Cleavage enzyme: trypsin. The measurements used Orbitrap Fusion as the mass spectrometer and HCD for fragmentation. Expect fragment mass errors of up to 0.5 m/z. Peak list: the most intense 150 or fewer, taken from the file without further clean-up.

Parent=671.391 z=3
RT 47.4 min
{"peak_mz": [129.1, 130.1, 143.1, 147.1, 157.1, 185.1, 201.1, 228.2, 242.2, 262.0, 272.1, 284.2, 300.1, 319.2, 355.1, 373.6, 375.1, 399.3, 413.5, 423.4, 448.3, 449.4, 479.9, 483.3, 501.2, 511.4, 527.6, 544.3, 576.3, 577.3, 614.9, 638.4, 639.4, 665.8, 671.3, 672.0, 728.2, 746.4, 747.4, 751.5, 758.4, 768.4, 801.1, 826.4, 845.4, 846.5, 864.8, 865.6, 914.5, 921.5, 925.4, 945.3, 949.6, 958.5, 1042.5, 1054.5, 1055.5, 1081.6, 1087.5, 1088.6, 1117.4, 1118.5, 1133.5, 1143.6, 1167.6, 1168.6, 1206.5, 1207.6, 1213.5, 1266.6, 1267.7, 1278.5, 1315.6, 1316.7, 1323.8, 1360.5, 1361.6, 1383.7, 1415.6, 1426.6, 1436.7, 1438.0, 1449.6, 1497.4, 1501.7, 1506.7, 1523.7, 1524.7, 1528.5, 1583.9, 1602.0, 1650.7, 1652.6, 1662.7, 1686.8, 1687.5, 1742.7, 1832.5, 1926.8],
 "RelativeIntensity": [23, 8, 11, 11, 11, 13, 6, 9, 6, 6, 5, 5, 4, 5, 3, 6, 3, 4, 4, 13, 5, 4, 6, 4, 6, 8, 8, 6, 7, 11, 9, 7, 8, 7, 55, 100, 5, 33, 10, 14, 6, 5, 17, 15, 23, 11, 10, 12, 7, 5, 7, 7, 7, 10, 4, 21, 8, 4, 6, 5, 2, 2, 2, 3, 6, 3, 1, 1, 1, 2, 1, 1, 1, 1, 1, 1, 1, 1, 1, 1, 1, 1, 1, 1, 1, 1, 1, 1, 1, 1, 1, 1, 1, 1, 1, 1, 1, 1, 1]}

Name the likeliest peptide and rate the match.
GIIKVGEEVEIVGIKETAK 99%

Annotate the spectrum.
- y1-H2O, 129.1
- a2, 143.1
- y1, 147.1
- y2-NH3, 201.1
- b3, 284.2
- y3, 319.2
- y7(2+), 373.6
- y8(2+), 423.4
- y4, 448.3
- y9(2+), 479.9
- a5, 483.3
- y14(3+), 501.2
- b5, 511.4
- b10(2+), 527.6
- y10(2+), 544.3
- y5, 576.3
- y16(3+), 577.3
- y17(3+), 614.9
- y7, 746.4
- y7+i, 747.4
- y14(2+), 751.5
- y15(2+), 801.1
- b8, 826.4
- y8, 845.4
- y8+i, 846.5
- y16(2+), 864.8
- y17(2+), 921.5
- b9, 925.4
- y9, 958.5
- b10, 1054.5
- b10+i, 1055.5
- y10, 1087.5
- y10+i, 1088.6
- b11, 1167.6
- b11+i, 1168.6
- b12, 1266.6
- b12+i, 1267.7
- y12, 1315.6
- y12+i, 1316.7
- b13, 1323.8
- b14, 1436.7
- y14, 1501.7

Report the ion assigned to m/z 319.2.
The m/z 319.2 peak is y3, meaning the last 3 residues (TAK), charge 1+.